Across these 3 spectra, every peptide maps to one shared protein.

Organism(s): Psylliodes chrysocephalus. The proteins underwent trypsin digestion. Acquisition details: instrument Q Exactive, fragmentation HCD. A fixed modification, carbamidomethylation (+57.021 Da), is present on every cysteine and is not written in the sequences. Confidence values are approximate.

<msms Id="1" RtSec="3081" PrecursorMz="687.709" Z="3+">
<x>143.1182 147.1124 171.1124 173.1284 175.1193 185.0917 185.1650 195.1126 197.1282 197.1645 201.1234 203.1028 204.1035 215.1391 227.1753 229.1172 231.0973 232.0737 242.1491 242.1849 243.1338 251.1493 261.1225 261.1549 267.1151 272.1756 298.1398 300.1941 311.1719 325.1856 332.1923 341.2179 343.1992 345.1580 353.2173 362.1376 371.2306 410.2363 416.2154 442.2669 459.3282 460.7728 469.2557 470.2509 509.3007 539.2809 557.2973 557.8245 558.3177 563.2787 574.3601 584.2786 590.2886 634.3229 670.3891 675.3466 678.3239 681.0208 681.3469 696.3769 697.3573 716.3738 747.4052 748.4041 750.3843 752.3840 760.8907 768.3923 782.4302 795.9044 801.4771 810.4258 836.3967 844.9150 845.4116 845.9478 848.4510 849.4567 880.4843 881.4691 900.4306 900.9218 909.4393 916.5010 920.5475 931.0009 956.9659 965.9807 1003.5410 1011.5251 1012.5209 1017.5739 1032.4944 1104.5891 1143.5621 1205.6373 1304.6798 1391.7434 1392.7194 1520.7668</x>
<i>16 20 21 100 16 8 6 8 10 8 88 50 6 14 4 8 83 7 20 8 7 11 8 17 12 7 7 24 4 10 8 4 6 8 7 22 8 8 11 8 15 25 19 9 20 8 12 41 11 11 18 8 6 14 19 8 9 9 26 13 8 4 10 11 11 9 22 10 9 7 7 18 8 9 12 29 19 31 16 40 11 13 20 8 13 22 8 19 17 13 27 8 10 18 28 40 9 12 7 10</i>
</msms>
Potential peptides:
#1 SLVAAVESVTTSDVQN[Deamidated]ALKK (confident)
Fragment ions: 147.1124 (y1) | 173.1284 (a2) | 201.1234 (b2) | 242.1491 (internal VAA) | 300.1941 (b3) | 341.2179 (internal VAAV) | 343.1992 (y6-NH3^2+) | 353.2173 (b4-H2O) | 371.2306 (b4) | 442.2669 (b5) | 459.3282 (y4) | 574.3601 (y5) | 670.3891 (b7) | 696.3769 (y13^2+) | 752.3840 (y14-NH3^2+) | 760.8907 (y14^2+) | 801.4771 (y7) | 810.4258 (y15^2+) | 845.9478 (y16^2+) | 881.4691 (y17^2+) | 916.5010 (y8) | 931.0009 (y18^2+) | 1003.5410 (y9) | 1104.5891 (y10) | 1205.6373 (y11) | 1304.6798 (y12) | 1391.7434 (y13) | 1520.7668 (y14)

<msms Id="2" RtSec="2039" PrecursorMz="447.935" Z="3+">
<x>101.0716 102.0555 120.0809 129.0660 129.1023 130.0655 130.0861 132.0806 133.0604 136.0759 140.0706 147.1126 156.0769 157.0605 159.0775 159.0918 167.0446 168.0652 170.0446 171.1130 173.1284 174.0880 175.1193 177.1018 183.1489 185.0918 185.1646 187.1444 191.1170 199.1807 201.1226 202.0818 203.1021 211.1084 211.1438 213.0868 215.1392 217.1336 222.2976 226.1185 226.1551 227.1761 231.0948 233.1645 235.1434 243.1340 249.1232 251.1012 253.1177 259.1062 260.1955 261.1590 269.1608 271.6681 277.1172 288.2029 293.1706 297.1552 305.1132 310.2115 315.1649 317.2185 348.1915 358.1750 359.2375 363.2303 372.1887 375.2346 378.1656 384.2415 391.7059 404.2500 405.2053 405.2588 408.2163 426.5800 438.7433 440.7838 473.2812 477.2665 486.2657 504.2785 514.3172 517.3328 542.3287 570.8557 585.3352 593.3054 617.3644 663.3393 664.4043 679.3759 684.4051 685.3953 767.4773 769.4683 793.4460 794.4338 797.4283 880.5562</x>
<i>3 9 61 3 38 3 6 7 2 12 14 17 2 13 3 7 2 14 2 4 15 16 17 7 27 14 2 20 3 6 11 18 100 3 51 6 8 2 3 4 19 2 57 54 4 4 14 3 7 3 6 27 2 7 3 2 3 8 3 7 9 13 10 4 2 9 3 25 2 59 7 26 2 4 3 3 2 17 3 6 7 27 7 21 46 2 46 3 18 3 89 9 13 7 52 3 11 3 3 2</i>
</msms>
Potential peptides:
#1 NSLFIPKPQIGK (confident)
Fragment ions: 101.0716 (imm(Q)) | 120.0809 (imm(F)) | 129.1023 (y1-H2O) | 130.0861 (y1-NH3) | 147.1126 (y1) | 174.0880 (a2) | 202.0818 (b2) | 271.6681 (y5^2+) | 297.1552 (b3-H2O) | 315.1649 (b3) | 317.2185 (y3) | 348.1915 (internal SLF) | 384.2415 (y7^2+) | 440.7838 (y8^2+) | 514.3172 (y9^2+) | 542.3287 (y5) | 570.8557 (y10^2+) | 767.4773 (y7) | 880.5562 (y8)

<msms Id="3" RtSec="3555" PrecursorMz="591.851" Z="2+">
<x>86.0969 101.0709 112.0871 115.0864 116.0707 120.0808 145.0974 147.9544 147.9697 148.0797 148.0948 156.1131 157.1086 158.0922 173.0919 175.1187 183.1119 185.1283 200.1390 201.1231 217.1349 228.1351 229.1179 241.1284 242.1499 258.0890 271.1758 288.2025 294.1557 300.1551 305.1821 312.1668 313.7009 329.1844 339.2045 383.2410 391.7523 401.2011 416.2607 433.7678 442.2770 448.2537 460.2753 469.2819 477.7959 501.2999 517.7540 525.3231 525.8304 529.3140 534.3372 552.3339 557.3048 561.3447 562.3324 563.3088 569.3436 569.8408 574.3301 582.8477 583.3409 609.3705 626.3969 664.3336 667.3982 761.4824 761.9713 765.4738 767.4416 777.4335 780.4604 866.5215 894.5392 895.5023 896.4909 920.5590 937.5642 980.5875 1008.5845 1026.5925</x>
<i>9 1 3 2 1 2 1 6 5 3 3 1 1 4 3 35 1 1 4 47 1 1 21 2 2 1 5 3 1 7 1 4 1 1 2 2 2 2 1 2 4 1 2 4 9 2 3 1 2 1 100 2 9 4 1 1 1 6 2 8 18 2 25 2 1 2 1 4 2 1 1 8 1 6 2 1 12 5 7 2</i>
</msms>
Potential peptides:
#1 DIATRPLQLR (confident)
Fragment ions: 86.0969 (imm(L/I)) | 101.0709 (imm(Q)) | 112.0871 (imm(R-NH3)) | 145.0974 (internal AT-CO) | 157.1086 (y1-H2O) | 158.0922 (y1-NH3) | 173.0919 (internal AT) | 175.1187 (y1) | 185.1283 (internal IA) | 201.1231 (a2) | 229.1179 (b2) | 242.1499 (internal LQ) | 271.1758 (y2-NH3) | 288.2025 (y2) | 300.1551 (b3) | 313.7009 (y5^2+) | 339.2045 (internal PLQ) | 383.2410 (y6-NH3^2+) | 391.7523 (y6^2+) | 401.2011 (b4) | 416.2607 (y3) | 433.7678 (y7-NH3^2+) | 442.2770 (y7^2+) | 448.2537 (b8^2+) | 469.2819 (y8-NH3^2+) | 477.7959 (y8^2+) | 534.3372 (y9^2+) | 557.3048 (b5) | 582.8477 (precursor-H2O^2+) | 583.3409 (precursor-NH3^2+) | 609.3705 (y5-NH3) | 626.3969 (y5) | 765.4738 (y6-NH3) | 767.4416 (b7) | 866.5215 (y7-NH3) | 895.5023 (b8) | 937.5642 (y8-NH3) | 980.5875 (a9) | 1008.5845 (b9)

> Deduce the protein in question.
Cytochrome b-c1 complex subunit 2, mitochondrial (PSYICH_LOCUS1411, A0A9P0G6Y1).

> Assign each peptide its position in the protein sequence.
DIATRPLQLR (157-166), NSLFIPKPQIGK (183-194), SLVAAVESVTTSDVQNALKK (400-419).

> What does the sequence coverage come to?
The peptides include 42 of the 442 residues of the protein (10%).